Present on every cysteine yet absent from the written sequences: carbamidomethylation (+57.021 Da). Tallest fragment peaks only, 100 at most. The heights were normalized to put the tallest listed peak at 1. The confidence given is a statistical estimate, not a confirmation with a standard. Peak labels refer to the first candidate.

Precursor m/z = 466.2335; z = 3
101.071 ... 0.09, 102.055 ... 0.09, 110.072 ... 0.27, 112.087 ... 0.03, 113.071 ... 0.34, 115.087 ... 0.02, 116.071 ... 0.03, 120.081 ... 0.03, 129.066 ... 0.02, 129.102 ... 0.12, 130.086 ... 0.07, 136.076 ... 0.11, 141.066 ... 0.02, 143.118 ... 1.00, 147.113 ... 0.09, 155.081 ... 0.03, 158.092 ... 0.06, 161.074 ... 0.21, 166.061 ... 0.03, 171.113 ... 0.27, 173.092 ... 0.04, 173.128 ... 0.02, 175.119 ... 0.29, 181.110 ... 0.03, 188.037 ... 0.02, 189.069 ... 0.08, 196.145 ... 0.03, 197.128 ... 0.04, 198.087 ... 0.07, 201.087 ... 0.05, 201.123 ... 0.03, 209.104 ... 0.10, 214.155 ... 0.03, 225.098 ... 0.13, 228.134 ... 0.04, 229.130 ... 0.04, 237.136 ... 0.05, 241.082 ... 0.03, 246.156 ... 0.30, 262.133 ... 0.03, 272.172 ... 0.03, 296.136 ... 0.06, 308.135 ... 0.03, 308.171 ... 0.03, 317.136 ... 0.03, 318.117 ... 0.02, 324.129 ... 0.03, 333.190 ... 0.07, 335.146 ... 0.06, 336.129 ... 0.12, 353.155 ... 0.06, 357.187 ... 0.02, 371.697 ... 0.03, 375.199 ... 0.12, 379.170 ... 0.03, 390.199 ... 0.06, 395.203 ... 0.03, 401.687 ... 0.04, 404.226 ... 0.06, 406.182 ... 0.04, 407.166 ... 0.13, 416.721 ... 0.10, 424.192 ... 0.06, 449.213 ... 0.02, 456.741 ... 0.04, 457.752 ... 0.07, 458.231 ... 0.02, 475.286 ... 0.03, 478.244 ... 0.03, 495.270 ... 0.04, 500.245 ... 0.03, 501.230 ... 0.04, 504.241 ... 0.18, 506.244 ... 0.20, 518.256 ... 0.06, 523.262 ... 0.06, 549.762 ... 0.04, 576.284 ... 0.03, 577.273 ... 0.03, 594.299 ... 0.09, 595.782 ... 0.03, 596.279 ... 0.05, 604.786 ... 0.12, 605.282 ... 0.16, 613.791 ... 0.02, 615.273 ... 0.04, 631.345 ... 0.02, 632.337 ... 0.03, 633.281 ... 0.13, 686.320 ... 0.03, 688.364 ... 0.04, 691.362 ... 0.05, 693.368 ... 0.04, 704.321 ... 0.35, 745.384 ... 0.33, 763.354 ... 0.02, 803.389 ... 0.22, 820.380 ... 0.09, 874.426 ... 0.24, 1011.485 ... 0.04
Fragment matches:
y1 +R: 175.12
y2 +A: 246.16
y3 +E: 375.20
y4 +E: 504.24
y5 +E: 633.28
y6 +A: 704.32
y7 +V: 803.39
y8 +A: 874.43
y9 +H: 1011.49
y9^2: 506.24
y10^2 +S: 549.76
y11^2 +Q: 613.79
b2 +AV: 171.11
b5 +QSH: 523.26
b5^2: 262.13
b6 +A: 594.30
b7 +V: 693.37
y1-NH3: 158.09
y2-NH3: 229.13
y3-H2O: 357.19
y5-H2O: 615.27
y11-H2O^2: 604.79
y11-NH3^2: 605.28
b6-H2O: 576.28
b6-NH3: 577.27
a2: 143.12
a5: 495.27
internal-AE-CO: 173.09
internal-HA-CO: 181.11
internal-AE: 201.09
internal-HA: 209.10
internal-SH: 225.10
internal-VQ: 228.13
internal-SHA: 296.14
internal-HAV: 308.17
internal-QSH-H2O: 335.15
internal-QSH: 353.16
internal-SHAV: 395.20
internal-QSHA: 424.19
Imm-Q: 101.07
Imm-E: 102.06
Imm-H: 110.07
Imm-R-NH3: 112.09
Interpretation: AVQSHAVAEEEAR
Estimated probability: 0.99
Also possible: none
Mods: none
Elemental formula: C57H93N19O22
Theoretical neutral mass: 1395.6743 Da
Error: +3.2 ppm
Share of listed intensity explained: 61%
Protein: MICOS complex subunit MIC60 (IMMT, Q16891)
Taxon: Homo sapiens
Precursor neutral mass: 1395.679 Da

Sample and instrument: Origin (species): Homo sapiens. Sample conditions: material: colorectal tissue, microdissected cells (FFPE); clinical group: adenoma. The experiment used HCD for fragmentation.